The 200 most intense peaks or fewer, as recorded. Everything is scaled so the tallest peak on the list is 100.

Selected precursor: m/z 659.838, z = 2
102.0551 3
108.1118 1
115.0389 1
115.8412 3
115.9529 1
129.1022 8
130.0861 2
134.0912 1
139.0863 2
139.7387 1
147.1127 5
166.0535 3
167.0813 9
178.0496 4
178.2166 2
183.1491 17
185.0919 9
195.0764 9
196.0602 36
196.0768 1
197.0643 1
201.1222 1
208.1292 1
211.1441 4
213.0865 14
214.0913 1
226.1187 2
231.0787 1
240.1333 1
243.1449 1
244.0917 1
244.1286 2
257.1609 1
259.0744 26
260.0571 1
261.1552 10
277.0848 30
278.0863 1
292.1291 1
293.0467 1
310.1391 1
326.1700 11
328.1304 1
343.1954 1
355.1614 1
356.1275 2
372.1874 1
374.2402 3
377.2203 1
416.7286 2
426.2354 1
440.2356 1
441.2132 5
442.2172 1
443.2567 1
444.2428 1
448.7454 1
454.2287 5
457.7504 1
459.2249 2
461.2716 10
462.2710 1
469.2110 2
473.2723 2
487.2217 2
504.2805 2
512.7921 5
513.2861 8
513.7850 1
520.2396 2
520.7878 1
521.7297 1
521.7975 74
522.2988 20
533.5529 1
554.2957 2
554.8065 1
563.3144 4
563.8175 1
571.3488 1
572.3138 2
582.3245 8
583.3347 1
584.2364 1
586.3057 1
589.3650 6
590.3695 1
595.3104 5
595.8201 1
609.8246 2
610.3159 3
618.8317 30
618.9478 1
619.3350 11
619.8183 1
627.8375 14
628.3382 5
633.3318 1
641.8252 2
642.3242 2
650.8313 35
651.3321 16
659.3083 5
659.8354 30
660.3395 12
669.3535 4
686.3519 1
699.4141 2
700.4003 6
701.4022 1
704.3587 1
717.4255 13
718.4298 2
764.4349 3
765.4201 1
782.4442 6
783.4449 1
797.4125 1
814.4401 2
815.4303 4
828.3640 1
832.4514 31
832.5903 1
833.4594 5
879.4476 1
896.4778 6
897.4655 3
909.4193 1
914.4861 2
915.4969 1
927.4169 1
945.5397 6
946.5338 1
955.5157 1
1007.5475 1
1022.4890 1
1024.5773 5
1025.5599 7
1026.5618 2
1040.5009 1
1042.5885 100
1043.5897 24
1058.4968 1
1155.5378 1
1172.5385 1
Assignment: EM(+15.99)PIDQKSLNK
Confidence: high
Elemental formula: C55H95N15O20S
Matched intensity: 77%
Measured neutral mass: 1317.661 Da
Marked peaks: 102.0551 (a_1) | 129.1022 (y_1-H2O) | 130.0861 (y_1-NH3) | 147.1127 (y_1) | 183.1491 (internal PI-CO) | 201.1222 (internal SL) | 211.1441 (internal PI) | 213.0865 (b_2-CH4SO) | 214.0913 (b_2-CH4SO 13C) | 243.1449 (y_2-H2O) | 244.0917 (internal DQ) | 244.1286 (y_2-NH3) | 257.1609 (internal QK) | 259.0744 (b_2-H2O) | 261.1552 (y_2) | 277.0848 (b_2) | 278.0863 (b_2 13C) | 310.1391 (b_3-CH4SO) | 326.1700 (internal PID) | 356.1275 (b_3-H2O) | 372.1874 (internal DQK) | 374.2402 (y_3) | 416.7286 (y_7^2) | 443.2567 (y_4-H2O) | 444.2428 (y_4-NH3) | 454.2287 (internal PIDQ) | 459.2249 (a_4) | 461.2716 (y_4) | 462.2710 (y_4 13C) | 469.2110 (b_4-H2O) | 473.2723 (y_8^2) | 487.2217 (b_4) | 512.7921 (y_9-H2O^2) | 513.2861 (y_9-NH3^2) | 513.7850 (y_9-NH3^2 13C) | 521.7975 (y_9^2) | 522.2988 (y_9^2 13C) | 563.3144 (y_10-CH4SO^2) | 563.8175 (y_10-CH4SO^2 13C) | 582.3245 (internal PIDQK) | 583.3347 (internal PIDQK 13C) | 584.2364 (b_5-H2O) | 586.3057 (y_10-H2O^2) | 589.3650 (y_5) | 590.3695 (y_5 13C) | 595.3104 (y_10^2) | 595.8201 (y_10^2 13C) | 627.8375 (precursor-CH4SO^2) | 628.3382 (precursor-CH4SO^2 13C) | 650.8313 (precursor-H2O^2) | 651.3321 (precursor-H2O^2 13C) | 659.8354 (precursor^2) | 660.3395 (precursor^2 13C) | 669.3535 (internal PIDQKS) | 699.4141 (y_6-H2O) | 700.4003 (y_6-NH3) | 701.4022 (y_6-NH3 13C) | 717.4255 (y_6) | 718.4298 (y_6 13C) | 814.4401 (y_7-H2O) | 815.4303 (y_7-NH3) | 832.4514 (y_7) | 833.4594 (y_7 13C) | 927.4169 (b_8-H2O) | 945.5397 (y_8) | 946.5338 (y_8 13C) | 1024.5773 (y_9-H2O) | 1025.5599 (y_9-NH3) | 1026.5618 (y_9-NH3 13C) | 1040.5009 (b_9-H2O) | 1042.5885 (y_9) | 1043.5897 (y_9 13C) | 1155.5378 (b_10-NH3)

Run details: Sample details: run type: standard; material: synthetic tryptic peptide pool. How were the spectra acquired? On Orbitrap Fusion ETD, using HCD. Origin: chemical peptide synthesis.